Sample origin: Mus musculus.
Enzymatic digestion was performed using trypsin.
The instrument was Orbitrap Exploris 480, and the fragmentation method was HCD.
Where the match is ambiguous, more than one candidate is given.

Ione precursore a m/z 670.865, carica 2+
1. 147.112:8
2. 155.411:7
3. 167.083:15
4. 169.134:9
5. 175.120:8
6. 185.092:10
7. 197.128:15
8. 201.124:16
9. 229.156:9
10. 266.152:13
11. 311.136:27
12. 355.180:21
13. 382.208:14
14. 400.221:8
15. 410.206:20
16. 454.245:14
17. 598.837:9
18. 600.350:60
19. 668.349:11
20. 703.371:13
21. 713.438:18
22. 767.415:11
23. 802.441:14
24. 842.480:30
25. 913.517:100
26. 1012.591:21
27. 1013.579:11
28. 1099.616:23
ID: SGPSVAELPWAVK (confident)
Formula: C62H97N15O18
Theoretical neutral mass: 1339.7136 Da
Share of listed intensity explained: 72%
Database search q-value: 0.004
Protein's organism: Mus musculus
Neutral mass: 1339.715 Da
Fragment matches: y8 913.52, y5 600.35, y7 842.48, b4-H2O 311.14, y10 1099.62, y9 1012.59, int(PWA) 355.18, b5-H2O 410.21, y6 713.44, int(PS-H2O) 167.08, int(PWAV) 454.25, int(PS) 185.09, y11²⁺ 598.84, y2-NH3 229.16, y1 147.11